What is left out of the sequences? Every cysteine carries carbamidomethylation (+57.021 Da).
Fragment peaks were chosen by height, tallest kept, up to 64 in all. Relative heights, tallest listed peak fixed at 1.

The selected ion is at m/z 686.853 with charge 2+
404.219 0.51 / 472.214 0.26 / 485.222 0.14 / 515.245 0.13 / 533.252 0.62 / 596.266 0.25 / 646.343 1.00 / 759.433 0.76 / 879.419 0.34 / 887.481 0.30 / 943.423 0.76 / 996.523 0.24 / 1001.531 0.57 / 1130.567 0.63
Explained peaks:
404.219,y4
533.252,y5 +E
646.343,y6 +I
759.433,y7 +I
887.481,y8 +Q
1001.531,y9 +N
1130.567,y10 +E
515.245,y5-H2O
596.266,b5-H2O
Suggested sequence: ELENQIIEAGEK (high)
Chemical formula: C58H97N15O23 | Monoisotopic mass: 1371.6882 Da | Explained intensity: 73% | Cleavages seen: 7 of 11 | Neutral mass: 1371.691 Da | Residues the ladder does not order: E1-L2, A9-K12

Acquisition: In terms of species, the sample is from Arabidopsis thaliana. Thylakoids pelleted from leaf homogenate; plastoglobules released by sonication and floated on sucrose, lyophilized; SDS-PAGE, lanes cut into 7 or 9 slices, in-gel trypsin digestion; label-free nano-LC-MS/MS on Q Exactive. Conditions of this sample: strain: Col-0; time: 2.5 weeks growth; medium: soil, 16 hour photoperiod. Peptides were generated by digestion with trypsin. The spectra were recorded on Q Exactive.